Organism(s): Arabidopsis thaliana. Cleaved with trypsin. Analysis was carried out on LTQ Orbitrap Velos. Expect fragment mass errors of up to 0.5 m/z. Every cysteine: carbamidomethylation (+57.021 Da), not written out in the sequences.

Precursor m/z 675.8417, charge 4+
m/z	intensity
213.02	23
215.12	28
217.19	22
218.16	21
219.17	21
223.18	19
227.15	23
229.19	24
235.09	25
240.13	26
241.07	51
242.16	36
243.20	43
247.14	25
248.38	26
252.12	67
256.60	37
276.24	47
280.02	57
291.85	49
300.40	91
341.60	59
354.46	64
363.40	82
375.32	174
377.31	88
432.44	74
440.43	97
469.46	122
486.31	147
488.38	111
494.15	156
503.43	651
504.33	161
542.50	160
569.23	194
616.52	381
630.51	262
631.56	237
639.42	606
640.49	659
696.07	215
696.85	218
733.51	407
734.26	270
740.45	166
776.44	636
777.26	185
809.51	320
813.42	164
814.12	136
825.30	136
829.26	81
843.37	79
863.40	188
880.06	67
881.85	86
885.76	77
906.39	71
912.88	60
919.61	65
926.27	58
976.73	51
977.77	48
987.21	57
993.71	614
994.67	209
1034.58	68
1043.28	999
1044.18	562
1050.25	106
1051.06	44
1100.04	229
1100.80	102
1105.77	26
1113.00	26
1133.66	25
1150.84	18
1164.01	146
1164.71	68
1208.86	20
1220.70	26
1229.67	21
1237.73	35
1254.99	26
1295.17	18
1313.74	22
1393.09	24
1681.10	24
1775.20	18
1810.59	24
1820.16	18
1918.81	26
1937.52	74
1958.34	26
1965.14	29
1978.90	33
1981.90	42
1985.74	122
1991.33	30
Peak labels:
y2 +TR 276.24
y3 +V 375.32
y4 +Q 503.43
y5 +L 616.52
y16++ 919.61
b2 +LD 229.19
b8 863.40
b9 +L 976.73
b15++ 829.26
b16++ +L 885.76
b18 +TD 1985.74
b18++ 993.71
b19++ +V 1043.28
b21++ +LQ 1164.01
y4-NH3 486.31
y14++ or y7-NH3 813.42
y4 13C 504.33
Leading candidate: LDDGTTLFLVPPSDFLTDVLQVTR with a calcium ion in place of two protons (+37.947 Da); the site is not settled
Est. probability: 90%
Measured neutral mass: 2699.338 Da